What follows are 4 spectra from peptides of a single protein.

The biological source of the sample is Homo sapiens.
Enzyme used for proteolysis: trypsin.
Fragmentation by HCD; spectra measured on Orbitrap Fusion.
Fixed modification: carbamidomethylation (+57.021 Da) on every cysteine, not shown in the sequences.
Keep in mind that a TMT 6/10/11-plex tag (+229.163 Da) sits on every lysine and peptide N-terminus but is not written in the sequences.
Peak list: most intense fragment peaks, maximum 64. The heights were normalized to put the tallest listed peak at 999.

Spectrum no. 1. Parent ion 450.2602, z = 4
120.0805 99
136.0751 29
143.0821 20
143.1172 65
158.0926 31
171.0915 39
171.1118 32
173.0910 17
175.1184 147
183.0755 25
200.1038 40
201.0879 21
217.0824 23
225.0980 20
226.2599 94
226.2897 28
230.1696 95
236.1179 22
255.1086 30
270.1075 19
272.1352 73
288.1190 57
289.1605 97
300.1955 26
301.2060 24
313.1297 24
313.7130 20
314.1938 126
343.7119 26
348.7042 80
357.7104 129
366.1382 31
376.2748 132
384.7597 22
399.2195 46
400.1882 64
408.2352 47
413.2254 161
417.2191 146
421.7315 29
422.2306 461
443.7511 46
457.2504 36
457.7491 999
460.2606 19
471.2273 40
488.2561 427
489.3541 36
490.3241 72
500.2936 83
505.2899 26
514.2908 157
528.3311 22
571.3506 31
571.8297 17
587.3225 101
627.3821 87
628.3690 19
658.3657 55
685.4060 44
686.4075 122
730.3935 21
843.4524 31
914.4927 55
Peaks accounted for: 120.0805 is F immonium | 143.1172 is internal AV-CO | 158.0926 is y1-NH3 | 171.1118 is internal AV | 173.0910 is internal EA-CO | 175.1184 is y1 | 183.0755 is internal EA-H2O | 200.1038 is internal AQ | 201.0879 is internal EA | 217.0824 is internal SE | 225.0980 is internal HS | 230.1696 is cleaved tag | 236.1179 is y4-NH3++ | 270.1075 is internal SEA-H2O | 272.1352 is y2-NH3 | 288.1190 is internal SEA | 289.1605 is y2 | 314.1938 is b3++ | 348.7042 is b4-H2O++ | 357.7104 is b4++ | 400.1882 is y3-NH3 | 413.2254 is b5-H2O++ | 417.2191 is y3 | 422.2306 is b5++ | 457.7491 is b6++ | 471.2273 is y4-NH3 | 488.2561 is y4 | 490.3241 is b2 | 505.2899 is b7-H2O++ | 514.2908 is b7++ | 587.3225 is y5 | 627.3821 is b3 | 658.3657 is y6 | 843.4524 is b5 | 914.4927 is b6
Candidate: FLHSEALLAVAQNR (99%)

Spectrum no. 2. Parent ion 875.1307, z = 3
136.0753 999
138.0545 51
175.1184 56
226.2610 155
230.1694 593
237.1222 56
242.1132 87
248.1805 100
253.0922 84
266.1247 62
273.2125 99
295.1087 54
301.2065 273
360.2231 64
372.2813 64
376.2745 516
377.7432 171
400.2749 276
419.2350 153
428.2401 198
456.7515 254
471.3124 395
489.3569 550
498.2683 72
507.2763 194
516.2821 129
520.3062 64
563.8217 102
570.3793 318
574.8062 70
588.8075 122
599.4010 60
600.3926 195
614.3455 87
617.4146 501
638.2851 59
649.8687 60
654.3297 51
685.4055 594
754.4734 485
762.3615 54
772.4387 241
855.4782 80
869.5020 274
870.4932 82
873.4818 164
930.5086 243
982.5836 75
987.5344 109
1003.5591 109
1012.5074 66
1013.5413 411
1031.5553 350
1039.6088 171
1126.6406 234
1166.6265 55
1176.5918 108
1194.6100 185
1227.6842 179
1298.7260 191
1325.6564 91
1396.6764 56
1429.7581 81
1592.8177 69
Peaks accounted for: 136.0753 is Y immonium | 230.1694 is cleaved tag | 253.0922 is internal DH | 266.1247 is internal HQ | 273.2125 is a1 | 295.1087 is internal YM | 301.2065 is b1 | 372.2813 is a2 | 376.2745 is y1 | 377.7432 is y4++ | 400.2749 is b2 | 471.3124 is b3 | 489.3569 is y2 | 520.3062 is y7++ | 563.8217 is y8++ | 570.3793 is b4 | 600.3926 is y3-NH3 | 614.3455 is y9++ | 617.4146 is y3 | 649.8687 is y10++ | 685.4055 is b5 | 754.4734 is y4 | 772.4387 is b6 | 855.4782 is b7-H2O | 869.5020 is y5 | 873.4818 is b7 | 930.5086 is b8 | 982.5836 is y6 | 1003.5591 is a9 | 1013.5413 is b9-H2O | 1031.5553 is b9 | 1039.6088 is y7 | 1126.6406 is y8 | 1166.6265 is a10 | 1176.5918 is b10-H2O | 1194.6100 is b10 | 1227.6842 is y9 | 1298.7260 is y10 | 1325.6564 is b11 | 1429.7581 is y11 | 1592.8177 is y12
Candidate: AVAVDSTGTYMATSGLDHQLK (99%)

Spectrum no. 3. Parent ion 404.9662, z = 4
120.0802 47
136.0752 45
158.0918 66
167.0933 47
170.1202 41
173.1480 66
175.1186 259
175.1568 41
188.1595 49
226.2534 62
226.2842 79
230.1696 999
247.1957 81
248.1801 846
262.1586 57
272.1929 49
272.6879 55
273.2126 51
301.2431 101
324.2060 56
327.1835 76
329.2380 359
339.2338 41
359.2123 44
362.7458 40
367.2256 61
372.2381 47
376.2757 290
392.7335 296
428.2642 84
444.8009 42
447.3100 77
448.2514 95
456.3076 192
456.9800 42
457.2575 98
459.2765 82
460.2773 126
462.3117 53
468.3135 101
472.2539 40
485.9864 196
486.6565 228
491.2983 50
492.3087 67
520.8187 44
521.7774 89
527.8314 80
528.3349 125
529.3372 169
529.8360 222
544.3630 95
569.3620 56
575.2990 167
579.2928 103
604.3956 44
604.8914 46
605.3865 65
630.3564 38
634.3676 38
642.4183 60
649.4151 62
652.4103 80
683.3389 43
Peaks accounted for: 230.1696 is cleaved tag | 262.1586 is y4+++ | 301.2431 is a1 | 324.2060 is y3++ | 329.2380 is b1 | 376.2757 is y1 | 392.7335 is y4++ | 448.2514 is y5-H2O++ | 457.2575 is y5++ | 460.2773 is b2 | 491.2983 is y2 | 521.7774 is y6++ | 575.2990 is b3 | 579.2928 is y7++
Candidate: VMDEEHRDK (99%)

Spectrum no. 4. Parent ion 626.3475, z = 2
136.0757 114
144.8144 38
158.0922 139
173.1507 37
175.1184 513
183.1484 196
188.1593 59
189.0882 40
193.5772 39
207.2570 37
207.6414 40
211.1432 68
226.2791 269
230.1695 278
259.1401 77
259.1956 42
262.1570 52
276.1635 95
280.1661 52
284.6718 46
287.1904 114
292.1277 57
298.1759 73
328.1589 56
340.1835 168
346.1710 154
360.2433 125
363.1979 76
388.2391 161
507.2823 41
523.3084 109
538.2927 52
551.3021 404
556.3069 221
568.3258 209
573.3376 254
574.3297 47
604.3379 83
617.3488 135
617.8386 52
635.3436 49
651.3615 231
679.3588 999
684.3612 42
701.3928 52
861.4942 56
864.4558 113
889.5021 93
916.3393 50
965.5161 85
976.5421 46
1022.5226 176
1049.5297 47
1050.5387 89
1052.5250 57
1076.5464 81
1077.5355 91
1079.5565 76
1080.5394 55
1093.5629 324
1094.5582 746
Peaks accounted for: 136.0757 is Y immonium | 158.0922 is y1-NH3 | 175.1184 is y1 | 183.1484 is internal PL-CO | 189.0882 is internal ST | 211.1432 is internal PL | 230.1695 is cleaved tag | 259.1401 is y2-NH3 | 259.1956 is a1 | 276.1635 is y2 | 280.1661 is internal PLS-H2O | 287.1904 is b1 | 292.1277 is internal YQ | 298.1759 is internal PLS | 346.1710 is y3-NH3 | 360.2433 is a2 | 363.1979 is y3 | 388.2391 is b2 | 523.3084 is a3 | 551.3021 is b3 | 556.3069 is y5-NH3 | 573.3376 is y5 | 617.3488 is parent-H2O++ | 617.8386 is parent-NH3++ | 651.3615 is a4 | 679.3588 is b4 | 684.3612 is y6-NH3 | 701.3928 is y6 | 864.4558 is y7 | 889.5021 is b6
Candidate: GTYQPLSTR (99%)

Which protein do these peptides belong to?
WD repeat-containing protein 46 (WDR46, O15213).

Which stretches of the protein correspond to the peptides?
FLHSEALLAVAQNR (244-257), AVAVDSTGTYMATSGLDHQLK (364-384), GTYQPLSTR (390-398), VMDEEHRDK (572-580).

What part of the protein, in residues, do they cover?
The covered part amounts to 53 of 610 residues (9%).